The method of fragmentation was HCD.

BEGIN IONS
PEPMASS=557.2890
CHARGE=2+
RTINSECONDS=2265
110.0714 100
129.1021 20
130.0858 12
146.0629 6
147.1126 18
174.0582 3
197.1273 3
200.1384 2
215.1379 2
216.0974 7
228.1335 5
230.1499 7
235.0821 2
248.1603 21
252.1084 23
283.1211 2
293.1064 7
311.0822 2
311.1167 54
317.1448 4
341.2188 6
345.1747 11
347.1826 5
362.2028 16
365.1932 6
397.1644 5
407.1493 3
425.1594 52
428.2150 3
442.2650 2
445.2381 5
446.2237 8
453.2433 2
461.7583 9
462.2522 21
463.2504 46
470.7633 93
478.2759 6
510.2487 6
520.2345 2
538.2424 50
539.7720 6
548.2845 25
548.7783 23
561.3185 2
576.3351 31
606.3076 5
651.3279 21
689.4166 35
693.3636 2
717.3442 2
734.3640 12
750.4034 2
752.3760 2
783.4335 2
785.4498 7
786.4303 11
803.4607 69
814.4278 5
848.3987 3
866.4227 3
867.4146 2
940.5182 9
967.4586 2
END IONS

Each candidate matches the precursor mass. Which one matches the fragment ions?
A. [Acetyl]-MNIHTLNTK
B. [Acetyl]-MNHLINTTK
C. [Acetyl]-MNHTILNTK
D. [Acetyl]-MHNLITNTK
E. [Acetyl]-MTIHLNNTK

Candidate D, [Acetyl]-MHNLITNTK. How many b and y ions match? 11 for A, 13 for B, 11 for C, 17 for D and 9 for E.

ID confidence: 99%
Peaks accounted for: imm. H = 110.0714 | y8(2+) = 470.7633 | y7 = 803.4607 | b2 = 311.1167 | b3 = 425.1594 | b4 = 538.2424 | y4 = 463.2504 | y6 = 689.4166 | y5 = 576.3351 | p-H2O(2+) = 548.2845 | internal HN = 252.1084 | p-NH3(2+) = 548.7783 | y2 = 248.1603 | b5 = 651.3279 | y8-NH3(2+) = 462.2522 | y1-H2O = 129.1021 | y1 = 147.1126 | y3 = 362.2028 | b6-H2O = 734.3640 | y1-NH3 = 130.0858 | y3-NH3 = 345.1747 | y7-NH3 = 786.4303 | y8 = 940.5182 | y8-H2O(2+) = 461.7583 | y4-NH3 = 446.2237 | y2-H2O = 230.1499 | y7-H2O = 785.4498 | internal TN = 216.0974 | b2-H2O = 293.1064 | internal HNL = 365.1932 | a4 = 510.2487 | internal NLI = 341.2188 | a1 = 146.0629 | internal HNLI = 478.2759 | a3 = 397.1644 | internal NL = 228.1335 | y4-H2O = 445.2381 | internal TNT = 317.1448 | b7-H2O = 848.3987 | internal IT-H2O = 197.1273 | b7 = 866.4227 | b3-H2O = 407.1493 | b1 = 174.0582 | b8 = 967.4586 | b4-H2O = 520.2345 | a2 = 283.1211 | internal NLIT = 442.2650 | b6 = 752.3760 | internal IT = 215.1379 | internal NL-CO = 200.1384